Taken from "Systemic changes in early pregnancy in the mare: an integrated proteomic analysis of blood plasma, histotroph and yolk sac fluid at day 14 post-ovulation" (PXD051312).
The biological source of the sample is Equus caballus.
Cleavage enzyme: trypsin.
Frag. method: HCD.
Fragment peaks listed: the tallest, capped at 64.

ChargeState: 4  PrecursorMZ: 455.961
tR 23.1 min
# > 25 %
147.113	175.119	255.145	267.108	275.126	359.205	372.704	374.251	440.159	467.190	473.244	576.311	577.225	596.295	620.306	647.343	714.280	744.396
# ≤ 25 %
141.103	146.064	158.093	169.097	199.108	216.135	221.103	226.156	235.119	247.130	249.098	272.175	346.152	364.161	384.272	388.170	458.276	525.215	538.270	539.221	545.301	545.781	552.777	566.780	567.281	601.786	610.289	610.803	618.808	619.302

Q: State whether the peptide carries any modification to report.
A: Yes. Reportable: acetylation on the N-terminus.

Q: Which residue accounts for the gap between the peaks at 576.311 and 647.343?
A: Subtraction gives 71.032, which matches the residue mass of alanine (A) (71.037).

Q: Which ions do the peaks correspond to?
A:
* 146.06 = a1
* 158.09 = y1-17
* 175.12 = y1
* 346.15 = int HPE-18
* 364.16 = int HPE
* 372.70 = y7(2+)
* 374.25 = y3
* 440.16 = b3
* 539.22 = b8(2+)
* 576.31 = y5
* 577.23 = b4
* 647.34 = y6
* 714.28 = b5
* 744.40 = y7

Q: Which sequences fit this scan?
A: {"[Acetyl]-MEHHHPEHPASDKAR": "high"}